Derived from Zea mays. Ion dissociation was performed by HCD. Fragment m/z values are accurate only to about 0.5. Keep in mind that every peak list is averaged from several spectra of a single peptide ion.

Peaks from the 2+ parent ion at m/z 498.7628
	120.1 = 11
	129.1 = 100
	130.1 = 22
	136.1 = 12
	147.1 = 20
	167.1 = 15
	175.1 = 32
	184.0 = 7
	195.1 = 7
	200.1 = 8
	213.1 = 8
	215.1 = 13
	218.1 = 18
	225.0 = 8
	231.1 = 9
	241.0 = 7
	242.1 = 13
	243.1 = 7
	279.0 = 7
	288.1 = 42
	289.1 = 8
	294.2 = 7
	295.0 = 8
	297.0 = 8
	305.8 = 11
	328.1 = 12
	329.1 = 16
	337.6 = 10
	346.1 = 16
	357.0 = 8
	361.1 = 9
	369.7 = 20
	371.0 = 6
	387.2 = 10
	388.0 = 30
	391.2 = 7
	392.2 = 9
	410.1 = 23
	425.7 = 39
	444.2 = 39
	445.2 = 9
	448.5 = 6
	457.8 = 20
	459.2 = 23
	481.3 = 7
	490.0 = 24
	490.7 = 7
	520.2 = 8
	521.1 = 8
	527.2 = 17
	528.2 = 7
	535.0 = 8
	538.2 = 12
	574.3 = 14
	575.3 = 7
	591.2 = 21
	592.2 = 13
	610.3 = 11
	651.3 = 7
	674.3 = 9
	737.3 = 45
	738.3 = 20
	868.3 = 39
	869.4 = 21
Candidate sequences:
- KMYDIQAK, 0.99
Chemical formula: C44H73N11O13S
Theoretical neutral mass: 995.5110 Da
Order not shown by the fragments: none
Marked peaks:
147.1: y1 +K
218.1: y2 +A
346.1: y3 +Q
459.2: y4 +I
574.3: y5 +D
288.1: y5++
737.3: y6 +Y
868.3: y7 +M
538.2: b4
651.3: b5 +I
129.1: y1-H2O
200.1: y2-H2O
328.1: y3-H2O
329.1: y3-NH3
242.1: b2-H2O
520.2: b4-H2O
425.7: b7++ or y7-H2O++
490.0: prec-H2O++
136.1: immonium Y
575.3: y5 isotope
738.3: y6 isotope
869.4: y7 isotope